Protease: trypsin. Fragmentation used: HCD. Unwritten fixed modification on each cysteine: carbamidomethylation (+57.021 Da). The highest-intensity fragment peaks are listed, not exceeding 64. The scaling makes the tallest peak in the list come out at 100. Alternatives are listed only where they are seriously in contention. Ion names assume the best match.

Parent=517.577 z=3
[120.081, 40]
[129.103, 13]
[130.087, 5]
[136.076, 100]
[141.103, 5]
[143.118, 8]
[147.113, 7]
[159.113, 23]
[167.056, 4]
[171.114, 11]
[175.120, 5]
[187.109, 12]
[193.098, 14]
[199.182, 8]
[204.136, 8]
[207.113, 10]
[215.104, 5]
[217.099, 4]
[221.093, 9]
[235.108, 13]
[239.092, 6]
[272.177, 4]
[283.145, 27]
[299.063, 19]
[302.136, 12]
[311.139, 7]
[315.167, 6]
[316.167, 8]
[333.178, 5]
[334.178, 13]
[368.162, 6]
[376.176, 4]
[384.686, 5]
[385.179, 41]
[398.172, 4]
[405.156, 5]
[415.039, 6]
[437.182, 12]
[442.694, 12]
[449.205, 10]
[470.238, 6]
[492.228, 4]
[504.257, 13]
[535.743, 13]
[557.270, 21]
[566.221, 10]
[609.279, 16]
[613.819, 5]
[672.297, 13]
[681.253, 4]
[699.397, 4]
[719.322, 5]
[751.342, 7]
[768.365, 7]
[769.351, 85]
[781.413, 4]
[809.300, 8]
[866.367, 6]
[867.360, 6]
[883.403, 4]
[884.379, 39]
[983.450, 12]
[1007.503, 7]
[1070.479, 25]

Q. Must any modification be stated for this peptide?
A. Yes, the peptide carries deamidation on Q12.

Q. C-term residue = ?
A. K (lysine).

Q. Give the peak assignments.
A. 136.076: imm Y | 769.351: y7+ | 385.179: y7++ | 120.081: imm F | 884.379: y8+ | 283.145: int(YF-CO) | 1070.479: y10+ | 557.270: y5+ | 609.279: y11++ | 193.098: int(GY-CO) | 672.297: y6+ | 235.108: int(FS) | 129.103: y1-H2O+ | 535.743: y10++ | 334.178: b3+ | 302.136: int(SVD) | 983.450: y9+ | 437.182: int(PDSH) | 187.109: y2-NH3+ | 442.694: y8++ | 171.114: b2+ | 449.205: int(FSVD) | 566.221: int(PDSHQ[+0.9840]) | 207.113: int(FS-CO) | 221.093: int(GY) | 316.167: b3-H2O+ | 204.136: y2+ | 143.118: a2+ | 311.139: int(YF) | 147.113: y1+ | 751.342: y7-H2O+ | 470.238: y4+ | 368.162: int(GYF) | 866.367: y8-H2O+ | 315.167: y3-H2O+ | 867.360: y8-NH3+ | 215.104: int(VD) | 333.178: y3+ | 130.087: y1-NH3+ | 719.322: y13++ | 376.176: y7-H2O++ | 492.228: y9++ | 398.172: int(YFS) | 217.099: int(FS-H2O)

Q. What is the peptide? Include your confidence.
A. LGYFSVDPDSHQ[+0.9840]GK (99%)

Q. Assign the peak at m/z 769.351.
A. The ion at m/z 769.351 is y7+, corresponding to the last 7 residues (PDSHQGK), charge 1+.

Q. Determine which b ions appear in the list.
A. b2 and b3.

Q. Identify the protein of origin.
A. Glutamine--tRNA ligase (QARS1, P47897), residues 746 to 759.

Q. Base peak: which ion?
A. mz=136.076; ion=imm Y; description=the immonium ion of tyrosine